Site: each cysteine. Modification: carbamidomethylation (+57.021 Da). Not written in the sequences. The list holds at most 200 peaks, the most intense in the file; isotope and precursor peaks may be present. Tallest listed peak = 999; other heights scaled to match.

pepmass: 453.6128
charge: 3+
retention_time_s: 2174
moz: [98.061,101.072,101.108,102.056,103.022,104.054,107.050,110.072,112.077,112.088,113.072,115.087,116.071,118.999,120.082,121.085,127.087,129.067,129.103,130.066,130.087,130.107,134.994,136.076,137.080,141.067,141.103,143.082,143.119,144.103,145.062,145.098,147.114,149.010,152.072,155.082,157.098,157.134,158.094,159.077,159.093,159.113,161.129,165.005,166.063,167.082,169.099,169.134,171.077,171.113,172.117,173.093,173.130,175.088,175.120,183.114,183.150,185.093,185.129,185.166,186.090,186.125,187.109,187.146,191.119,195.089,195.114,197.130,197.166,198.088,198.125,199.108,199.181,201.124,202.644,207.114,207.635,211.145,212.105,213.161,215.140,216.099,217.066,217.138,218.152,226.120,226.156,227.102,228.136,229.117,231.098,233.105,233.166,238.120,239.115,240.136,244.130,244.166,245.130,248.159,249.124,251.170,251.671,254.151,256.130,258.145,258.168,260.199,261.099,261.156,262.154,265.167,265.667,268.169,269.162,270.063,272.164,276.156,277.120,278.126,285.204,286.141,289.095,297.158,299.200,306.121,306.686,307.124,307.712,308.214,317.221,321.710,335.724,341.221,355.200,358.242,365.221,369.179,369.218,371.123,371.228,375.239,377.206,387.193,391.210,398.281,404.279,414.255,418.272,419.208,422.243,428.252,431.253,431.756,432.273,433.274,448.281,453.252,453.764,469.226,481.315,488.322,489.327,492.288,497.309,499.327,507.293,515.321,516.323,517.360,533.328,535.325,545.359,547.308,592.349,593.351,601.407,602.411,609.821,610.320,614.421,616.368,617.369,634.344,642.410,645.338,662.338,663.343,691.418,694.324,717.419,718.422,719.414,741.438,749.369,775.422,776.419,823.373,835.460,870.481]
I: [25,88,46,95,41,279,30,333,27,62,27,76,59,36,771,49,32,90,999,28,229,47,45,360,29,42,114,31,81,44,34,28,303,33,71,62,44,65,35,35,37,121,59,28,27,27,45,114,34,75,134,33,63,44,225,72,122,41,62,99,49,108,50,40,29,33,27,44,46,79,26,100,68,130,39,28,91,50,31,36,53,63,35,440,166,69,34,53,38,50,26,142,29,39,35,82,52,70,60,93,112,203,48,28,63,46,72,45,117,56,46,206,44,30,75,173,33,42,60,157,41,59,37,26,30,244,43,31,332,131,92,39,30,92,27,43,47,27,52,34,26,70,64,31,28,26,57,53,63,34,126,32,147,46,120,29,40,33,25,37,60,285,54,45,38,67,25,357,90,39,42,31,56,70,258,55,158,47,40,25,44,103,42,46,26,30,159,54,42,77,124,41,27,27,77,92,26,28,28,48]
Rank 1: RKFPLTTPTGLK (confidence 99%)
Modified residues: none; Monoisotopic mass: 1357.8082 Da; Cleavages seen: 10 of 11; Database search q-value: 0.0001; Precursor neutral mass: 1357.817 Da
Ions assigned: 101.108 [K immonium]; 112.088 [R-NH3 immonium]; 120.082 [F immonium]; 121.085 [F immonium isotope]; 129.103 [y1-H2O]; 130.087 [y1-NH3]; 130.107 [y1-H2O isotope]; 147.114 [y1]; 159.113 [y3++]; 201.124 [y4-NH3++]; 207.635 [b3-H2O++]; 238.120 [int(PTG-H2O)]; 254.151 [int(TGL-H2O)]; 256.130 [int(PTG)]; 258.168 [y5++]; 260.199 [y2]; 265.167 [b4++]; 265.667 [b4++ isotope]; 272.164 [int(TGL)]; 285.204 [b2]; 317.221 [y3]; 321.710 [b5++]; 369.218 [int(PTGL)]; 404.279 [a3]; 418.272 [y4]; 432.273 [b3]; 433.274 [b3 isotope]; 497.309 [y5-H2O]; 515.321 [y5]; 516.323 [y5 isotope]; 614.421 [a5]; 616.368 [y6]; 617.369 [y6 isotope]; 642.410 [b5]; 717.419 [y7]; 718.422 [y7 isotope]

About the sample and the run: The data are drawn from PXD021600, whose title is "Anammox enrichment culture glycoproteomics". The study covers Candidatus Kuenenia stuttgartensis and Candidatus Brocadia sapporoensis. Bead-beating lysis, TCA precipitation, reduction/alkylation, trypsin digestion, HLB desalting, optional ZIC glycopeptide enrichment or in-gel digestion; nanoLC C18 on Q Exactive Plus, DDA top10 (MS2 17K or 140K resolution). Sample details: material: enrichment culture biomass. The digesting enzyme was trypsin. The data were collected using HCD fragmentation.